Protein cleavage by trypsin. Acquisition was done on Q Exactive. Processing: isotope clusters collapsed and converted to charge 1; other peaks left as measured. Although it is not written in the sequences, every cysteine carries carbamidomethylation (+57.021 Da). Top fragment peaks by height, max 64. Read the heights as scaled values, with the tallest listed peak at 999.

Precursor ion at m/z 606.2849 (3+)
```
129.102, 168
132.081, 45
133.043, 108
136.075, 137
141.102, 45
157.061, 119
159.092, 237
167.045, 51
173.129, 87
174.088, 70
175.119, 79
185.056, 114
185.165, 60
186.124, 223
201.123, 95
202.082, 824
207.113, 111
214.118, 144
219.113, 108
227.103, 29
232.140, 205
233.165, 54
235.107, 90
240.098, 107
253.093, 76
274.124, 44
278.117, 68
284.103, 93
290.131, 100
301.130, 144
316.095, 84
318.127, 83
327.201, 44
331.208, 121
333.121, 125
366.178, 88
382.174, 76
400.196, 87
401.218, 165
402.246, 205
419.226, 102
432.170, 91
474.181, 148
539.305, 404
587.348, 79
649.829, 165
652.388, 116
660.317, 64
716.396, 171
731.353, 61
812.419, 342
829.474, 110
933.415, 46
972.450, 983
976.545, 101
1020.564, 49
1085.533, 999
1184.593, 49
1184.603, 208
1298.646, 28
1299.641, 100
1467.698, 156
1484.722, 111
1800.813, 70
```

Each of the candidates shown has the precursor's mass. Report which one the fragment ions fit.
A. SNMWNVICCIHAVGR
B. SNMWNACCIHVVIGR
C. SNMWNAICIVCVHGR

A fits best. Matched b and y ions stand at 15 for A, 8 for B and 8 for C.

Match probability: 0.99
Assignments: y9 1085.533; y8 972.450; b2 202.082; y5 539.305; y7 812.419; Imm-W 159.092; NV-CO internal 186.124; y10 1184.603; y4 402.246; y2 232.140; y11^2+ 649.829; y12-NH3 1467.698; NV internal 214.118; WN internal 301.130; b3 333.121; y3 331.208; y6 652.388; b2-NH3 185.056; y12 1484.722; Imm-C(cam) 133.043; MW-CO internal 290.131; NMW internal 432.170; WNV internal 400.196; b3-NH3 316.095; MW internal 318.127; y1 175.119; a2 174.088; NVI internal 327.201; IC internal 274.124; y11 1298.646